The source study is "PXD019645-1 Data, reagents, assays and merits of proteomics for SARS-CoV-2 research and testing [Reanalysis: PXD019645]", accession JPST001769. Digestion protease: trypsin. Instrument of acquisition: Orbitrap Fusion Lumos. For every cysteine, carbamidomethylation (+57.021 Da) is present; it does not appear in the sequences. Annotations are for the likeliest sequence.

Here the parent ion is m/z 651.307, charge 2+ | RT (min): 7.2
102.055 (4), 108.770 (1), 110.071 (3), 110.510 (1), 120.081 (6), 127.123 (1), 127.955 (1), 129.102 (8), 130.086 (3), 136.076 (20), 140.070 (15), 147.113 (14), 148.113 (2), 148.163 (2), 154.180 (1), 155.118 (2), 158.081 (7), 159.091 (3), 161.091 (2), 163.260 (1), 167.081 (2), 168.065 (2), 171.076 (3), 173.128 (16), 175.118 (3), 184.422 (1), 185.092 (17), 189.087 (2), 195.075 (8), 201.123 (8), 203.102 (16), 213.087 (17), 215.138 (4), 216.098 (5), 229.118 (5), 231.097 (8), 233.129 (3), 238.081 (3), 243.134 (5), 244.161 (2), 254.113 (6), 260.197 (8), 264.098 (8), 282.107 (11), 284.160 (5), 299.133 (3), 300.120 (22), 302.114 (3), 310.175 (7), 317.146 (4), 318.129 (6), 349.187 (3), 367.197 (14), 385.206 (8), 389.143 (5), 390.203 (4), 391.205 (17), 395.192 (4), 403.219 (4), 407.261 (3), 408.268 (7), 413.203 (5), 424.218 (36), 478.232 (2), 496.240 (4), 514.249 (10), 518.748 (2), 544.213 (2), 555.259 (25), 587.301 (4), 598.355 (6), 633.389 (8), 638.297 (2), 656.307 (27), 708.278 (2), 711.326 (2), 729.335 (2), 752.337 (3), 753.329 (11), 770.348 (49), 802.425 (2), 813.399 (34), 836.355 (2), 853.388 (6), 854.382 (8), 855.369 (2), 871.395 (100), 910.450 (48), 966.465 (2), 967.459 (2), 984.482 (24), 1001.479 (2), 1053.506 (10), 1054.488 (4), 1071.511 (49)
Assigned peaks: y1 at 147.113; y2 at 310.175; y3 at 367.197; y4 at 424.218; y5 at 555.259; y6 at 656.307; y7 at 770.348; y8 at 871.395; y9 at 984.482; y10 at 1071.511; b2 at 231.097; b3 at 318.129; y1-H2O at 129.102; y1-NH3 at 130.086; y3-H2O at 349.187; y6-H2O at 638.297; y7-H2O at 752.337; y7-NH3 at 753.329; y8-H2O at 853.388; y9-H2O at 966.465; y9-NH3 at 967.459; y10-H2O at 1053.506; y10-NH3 at 1054.488; b2-H2O at 213.087; b3-H2O at 300.120; b4-H2O at 413.203; b5-H2O at 514.249; b7-H2O at 729.335; a1 at 102.055; a2 at 203.102; int(TS-CO) at 161.091; int(TS-H2O) at 171.076; int(SL-CO) at 173.128; int(TS) at 189.087; int(SL) at 201.123; int(LT) at 215.138; int(TN) at 216.098; int(TNT-H2O) at 299.133; int(TNT) at 317.146; int(TSLT) at 403.219; immonium Y at 136.076
Call: ETSLTNTMGGYK
Conf.: 0.99
Molecular formula: C54H88N14O21S
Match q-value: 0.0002